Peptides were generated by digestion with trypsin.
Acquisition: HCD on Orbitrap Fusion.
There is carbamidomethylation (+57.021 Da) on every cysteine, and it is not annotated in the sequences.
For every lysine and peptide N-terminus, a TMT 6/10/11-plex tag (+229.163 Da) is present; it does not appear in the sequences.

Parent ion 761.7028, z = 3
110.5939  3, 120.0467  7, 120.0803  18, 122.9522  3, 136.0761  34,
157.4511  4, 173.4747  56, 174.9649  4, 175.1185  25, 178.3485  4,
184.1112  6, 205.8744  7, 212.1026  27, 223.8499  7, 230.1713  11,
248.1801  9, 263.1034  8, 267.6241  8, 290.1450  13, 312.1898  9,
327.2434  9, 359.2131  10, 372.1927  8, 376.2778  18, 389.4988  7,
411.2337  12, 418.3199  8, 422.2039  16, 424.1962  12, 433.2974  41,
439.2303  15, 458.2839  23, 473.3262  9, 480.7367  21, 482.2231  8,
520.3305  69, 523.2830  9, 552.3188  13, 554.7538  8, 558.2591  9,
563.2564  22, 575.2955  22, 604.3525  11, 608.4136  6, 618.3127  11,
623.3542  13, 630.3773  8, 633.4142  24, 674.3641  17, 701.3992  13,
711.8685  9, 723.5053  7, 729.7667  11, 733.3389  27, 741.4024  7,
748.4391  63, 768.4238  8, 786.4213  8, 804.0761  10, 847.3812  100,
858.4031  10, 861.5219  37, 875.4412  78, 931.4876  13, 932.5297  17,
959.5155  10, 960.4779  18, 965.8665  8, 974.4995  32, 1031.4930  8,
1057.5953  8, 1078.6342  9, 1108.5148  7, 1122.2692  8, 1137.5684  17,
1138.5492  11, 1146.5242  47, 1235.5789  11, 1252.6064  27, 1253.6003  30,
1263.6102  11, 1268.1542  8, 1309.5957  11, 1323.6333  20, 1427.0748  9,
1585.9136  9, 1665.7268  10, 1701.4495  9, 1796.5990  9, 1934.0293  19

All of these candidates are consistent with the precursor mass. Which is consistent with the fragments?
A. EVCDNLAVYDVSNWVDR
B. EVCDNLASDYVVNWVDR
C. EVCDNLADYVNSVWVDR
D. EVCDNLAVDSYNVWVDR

Option C, EVCDNLADYVNSVWVDR.

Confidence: 0.99
Labelled peaks:
- y1, 175.1185
- y2, 290.1450
- y4, 575.2955
- y5, 674.3641
- y7, 875.4412
- y8, 974.4995
- y9, 1137.5684
- y10, 1252.6064
- y11, 1323.6333
- b1, 359.2131
- b2, 458.2839
- b3, 618.3127
- b4, 733.3389
- b5, 847.3812
- b6, 960.4779
- b7, 1031.4930
- b8, 1146.5242
- b9, 1309.5957
- y3-NH3, 372.1927
- y4-NH3, 558.2591
- y7-NH3, 858.4031
- y10-NH3, 1235.5789
- immonium Y, 136.0761
- tag ion, 230.1713
- y10 isotope, 1253.6003